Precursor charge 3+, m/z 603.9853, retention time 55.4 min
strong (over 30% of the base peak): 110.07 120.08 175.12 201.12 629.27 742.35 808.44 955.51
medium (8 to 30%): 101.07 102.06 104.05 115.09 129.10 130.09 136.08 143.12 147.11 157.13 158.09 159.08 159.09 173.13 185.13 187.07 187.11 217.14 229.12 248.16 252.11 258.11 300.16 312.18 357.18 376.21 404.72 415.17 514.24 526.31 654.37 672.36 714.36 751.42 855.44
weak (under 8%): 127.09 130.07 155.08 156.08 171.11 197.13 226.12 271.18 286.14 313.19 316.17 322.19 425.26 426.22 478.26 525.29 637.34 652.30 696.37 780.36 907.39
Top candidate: [Carbamyl]-AHYVDIIFGPQTLHR (0.85)
PTMs: carbamylation on the N-terminus | Calculated mass: 1808.9322 Da | Error: +1.0 ppm | Share of listed intensity explained: 65% | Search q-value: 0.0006 | Neutral mass: 1808.934 Da
Interpreted peaks: 120.08 = Imm-F; 629.27 = b(5); 110.07 = Imm-H; 175.12 = y(1); 808.44 = y(7); 955.51 = y(8); 742.35 = b(6); 201.12 = internal-DI-CO; 751.42 = y(6); 252.11 = b(2); 136.08 = Imm-Y; 376.21 = y(6) 2+; 415.17 = b(3); 101.07 = Imm-Q; 526.31 = y(4); 229.12 = internal-DI; 514.24 = b(4); 855.44 = b(7); 654.37 = y(5); 714.36 = a(6); 312.18 = y(2); 404.72 = y(7) 2+; 158.09 = y(1)-NH3; 127.09 = internal-GP-CO; 226.12 = internal-PQ; 637.34 = y(5)-NH3; 425.26 = y(3); 155.08 = internal-GP; 478.26 = y(8) 2+

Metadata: Digestion: trypsin. The peptide ions were fragmented by HCD.